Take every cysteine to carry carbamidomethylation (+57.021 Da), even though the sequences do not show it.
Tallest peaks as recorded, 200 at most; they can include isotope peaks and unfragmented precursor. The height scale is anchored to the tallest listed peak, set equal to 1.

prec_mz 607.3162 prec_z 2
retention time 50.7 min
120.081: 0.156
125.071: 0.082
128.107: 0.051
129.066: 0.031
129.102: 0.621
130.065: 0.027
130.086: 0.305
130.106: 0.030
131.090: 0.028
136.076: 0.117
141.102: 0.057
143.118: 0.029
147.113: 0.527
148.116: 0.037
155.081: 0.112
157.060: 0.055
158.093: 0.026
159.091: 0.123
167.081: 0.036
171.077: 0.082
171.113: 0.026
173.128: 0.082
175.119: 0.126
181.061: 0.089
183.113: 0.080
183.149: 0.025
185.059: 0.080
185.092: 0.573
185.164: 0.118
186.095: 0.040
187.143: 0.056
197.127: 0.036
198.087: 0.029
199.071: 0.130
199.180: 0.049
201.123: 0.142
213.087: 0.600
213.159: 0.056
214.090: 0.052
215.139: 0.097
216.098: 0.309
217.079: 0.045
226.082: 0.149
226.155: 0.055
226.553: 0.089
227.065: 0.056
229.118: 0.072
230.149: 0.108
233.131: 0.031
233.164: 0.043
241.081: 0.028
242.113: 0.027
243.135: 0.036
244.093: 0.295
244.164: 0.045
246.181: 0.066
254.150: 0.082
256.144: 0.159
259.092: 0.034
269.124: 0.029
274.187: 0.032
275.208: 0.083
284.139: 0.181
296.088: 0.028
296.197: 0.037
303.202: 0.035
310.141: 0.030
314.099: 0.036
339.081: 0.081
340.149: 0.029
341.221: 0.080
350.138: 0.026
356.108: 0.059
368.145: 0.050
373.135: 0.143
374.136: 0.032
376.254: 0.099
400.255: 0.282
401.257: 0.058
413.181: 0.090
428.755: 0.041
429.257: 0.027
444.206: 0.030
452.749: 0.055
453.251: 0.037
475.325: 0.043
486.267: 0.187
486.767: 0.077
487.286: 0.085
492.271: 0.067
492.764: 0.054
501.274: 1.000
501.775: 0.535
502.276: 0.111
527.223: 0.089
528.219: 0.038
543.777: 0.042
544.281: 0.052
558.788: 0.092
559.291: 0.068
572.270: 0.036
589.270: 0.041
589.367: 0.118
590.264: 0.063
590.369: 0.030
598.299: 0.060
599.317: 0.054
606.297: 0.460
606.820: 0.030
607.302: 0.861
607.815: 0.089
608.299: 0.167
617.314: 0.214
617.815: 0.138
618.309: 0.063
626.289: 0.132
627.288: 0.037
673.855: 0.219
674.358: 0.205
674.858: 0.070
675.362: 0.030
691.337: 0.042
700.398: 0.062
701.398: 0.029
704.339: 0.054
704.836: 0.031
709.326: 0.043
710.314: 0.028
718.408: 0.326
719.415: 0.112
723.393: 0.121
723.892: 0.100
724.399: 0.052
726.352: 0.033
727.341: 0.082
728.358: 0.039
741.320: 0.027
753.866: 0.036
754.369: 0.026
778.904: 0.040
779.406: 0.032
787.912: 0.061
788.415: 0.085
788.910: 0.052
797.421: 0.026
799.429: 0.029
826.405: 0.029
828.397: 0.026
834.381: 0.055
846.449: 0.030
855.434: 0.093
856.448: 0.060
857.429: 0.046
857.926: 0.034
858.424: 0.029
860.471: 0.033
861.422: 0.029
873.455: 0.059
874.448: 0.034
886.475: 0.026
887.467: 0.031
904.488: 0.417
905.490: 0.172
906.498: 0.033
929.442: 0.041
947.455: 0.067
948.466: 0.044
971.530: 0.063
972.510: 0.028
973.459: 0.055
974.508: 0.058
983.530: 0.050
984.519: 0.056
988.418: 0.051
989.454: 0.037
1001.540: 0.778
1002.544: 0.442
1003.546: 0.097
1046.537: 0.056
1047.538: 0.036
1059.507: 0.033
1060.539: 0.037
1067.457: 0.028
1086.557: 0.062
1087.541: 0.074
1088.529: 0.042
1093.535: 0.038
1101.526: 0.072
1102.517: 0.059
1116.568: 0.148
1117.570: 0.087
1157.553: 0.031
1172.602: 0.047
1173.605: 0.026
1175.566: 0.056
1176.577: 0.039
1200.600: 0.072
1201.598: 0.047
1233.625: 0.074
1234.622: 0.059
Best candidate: PDPWENVTKK (prob. 0.99)
Calculated mass: 1212.6139 Da | Mass error: +3.3 ppm | Bonds covered: 9 of 9 | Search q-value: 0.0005 | Precursor neutral mass: 1212.618 Da | Peptide ends: one end was not made by the enzyme | Stretches of unproven order: none
Fragment annotation:
501.274 y8²⁺
1001.540 y8
129.102 y1-H2O
213.087 b2
185.092 a2
501.775 y8²⁺+i
147.113 y1
1002.544 y8+i
904.488 y7
718.408 y6
216.098 int. EN-CO
130.086 y1-NH3
244.093 int. EN
284.139 int. PW
905.490 y7+i
256.144 int. PW-CO
226.082 int. EN-H2O
1116.568 y9
201.123 int. VT
626.289 int. PWENV
159.091 imm. W
589.367 y5
719.415 y6+i
502.276 y8²⁺+2i
230.149 int. TK
376.254 y3
1003.546 y8+2i
558.788 y9²⁺
413.181 int. PWE
527.223 int. PWEN
1117.570 y9+i
275.208 y2
173.128 int. VT-CO
727.341 int. PWENVT
183.113 int. VT-H2O
559.291 y9²⁺+i
492.271 y8-H2O²⁺
700.398 y6-H2O
984.519 y8-NH3
452.749 y7²⁺
492.764 y8-NH3²⁺
214.090 b2+i
983.530 y8-H2O
475.325 y4
186.095 a2+i
453.251 y7²⁺+i
148.116 y1+i
627.288 int. PWENV+i
906.498 y7+2i
887.467 y7-NH3
310.141 b3
130.106 y1-H2O+i
590.369 y5+i
444.206 int. ENVT
701.398 y6-H2O+i
131.090 y1-NH3+i
886.475 y7-H2O

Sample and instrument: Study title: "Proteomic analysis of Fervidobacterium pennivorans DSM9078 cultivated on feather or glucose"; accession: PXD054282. The biological material was derived from Fervidobacterium pennivorans DSM 9078. Experimental condition: strain: DSM 9078; genome: CP003260. Peptides were generated by digestion with trypsin. Which instrument? Orbitrap Exploris 480.